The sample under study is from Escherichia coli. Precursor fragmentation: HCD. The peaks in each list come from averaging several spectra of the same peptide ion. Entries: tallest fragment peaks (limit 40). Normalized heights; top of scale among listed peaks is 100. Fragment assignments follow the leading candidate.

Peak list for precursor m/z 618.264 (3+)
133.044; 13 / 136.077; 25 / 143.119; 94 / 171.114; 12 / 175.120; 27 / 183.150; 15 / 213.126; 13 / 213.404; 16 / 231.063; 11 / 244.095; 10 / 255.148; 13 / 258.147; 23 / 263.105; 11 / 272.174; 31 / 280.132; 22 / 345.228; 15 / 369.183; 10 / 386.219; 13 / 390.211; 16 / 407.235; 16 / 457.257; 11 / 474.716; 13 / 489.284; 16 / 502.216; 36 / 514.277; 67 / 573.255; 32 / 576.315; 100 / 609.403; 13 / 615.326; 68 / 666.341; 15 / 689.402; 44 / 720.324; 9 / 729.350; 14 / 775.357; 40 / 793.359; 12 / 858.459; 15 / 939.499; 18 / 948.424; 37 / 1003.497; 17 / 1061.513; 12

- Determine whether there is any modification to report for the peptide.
  Yes, specifically carbamidomethylation on the N-terminus and carbamidomethylation on C10.

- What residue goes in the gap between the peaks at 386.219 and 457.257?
  It works out to 71.038, which fits alanine (A) (residue mass 71.037).

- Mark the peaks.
  y1 +R at 175.12, y2 +P at 272.17, y3 +N at 386.22, y4 +A at 457.26, y5 +G at 514.28, y6 +T at 615.33, y7 +C[Carbamidomethyl] at 775.36, b1 +[Carbamidomethyl]-L at 171.11, b2 +S at 258.15, b4 +ED at 502.22, b5 +A at 573.26, b6 +F at 720.32, y2-NH3 at 255.15, b3-H2O at 369.18, a1 at 143.12, DD internal at 231.06, DQ internal at 244.10, FD internal at 263.11, C(cam) immonium at 133.04

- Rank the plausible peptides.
  [Carbamidomethyl]-LSEDAFDDQC[Carbamidomethyl]TGANPR - confident, 99%

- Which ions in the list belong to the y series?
  y1, y2, y3, y4, y5, y6 and y7.

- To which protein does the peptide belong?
  Bifunctional aldehyde-alcohol dehydrogenase AdhE (adhE, P0A9Q7), residues 832 to 847.